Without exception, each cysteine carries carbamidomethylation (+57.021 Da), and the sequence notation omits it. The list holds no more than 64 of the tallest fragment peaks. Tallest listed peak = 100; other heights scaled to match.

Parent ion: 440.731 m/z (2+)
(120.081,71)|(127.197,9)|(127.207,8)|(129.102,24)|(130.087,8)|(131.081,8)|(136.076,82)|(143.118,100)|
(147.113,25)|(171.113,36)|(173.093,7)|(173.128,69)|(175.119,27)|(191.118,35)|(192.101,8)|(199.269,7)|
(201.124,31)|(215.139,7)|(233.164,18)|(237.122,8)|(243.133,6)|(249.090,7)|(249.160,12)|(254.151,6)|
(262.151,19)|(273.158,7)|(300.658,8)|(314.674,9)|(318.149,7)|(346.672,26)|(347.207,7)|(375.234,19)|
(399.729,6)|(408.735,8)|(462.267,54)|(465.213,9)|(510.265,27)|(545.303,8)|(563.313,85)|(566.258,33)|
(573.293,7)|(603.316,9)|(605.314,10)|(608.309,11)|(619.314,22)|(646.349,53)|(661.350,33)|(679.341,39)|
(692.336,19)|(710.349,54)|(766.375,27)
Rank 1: GLM[+15.9949]TSLSR
Confidence in the match: confident, 99%
Molecular formula: C35H65N11O13S
Theoretical neutral mass: 879.4484 Da
Order taken from the database: G1-L2
Fragment matches: {"143.118": "a2+", "171.113": "b2+", "175.119": "y1+", "254.151": "b3-CH4SO+", "262.151": "y2+", "273.158": "y5-H2O++", "318.149": "b3+", "346.672": "y6-H2O++", "375.234": "y3+", "408.735": "precursor-CH4SO++", "462.267": "y4+", "545.303": "y5-H2O+", "563.313": "y5+", "619.314": "b6+", "646.349": "y6-CH4SO+", "692.336": "y6-H2O+", "710.349": "y6+"}

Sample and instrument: For digestion, trypsin was used. The data were collected using HCD fragmentation.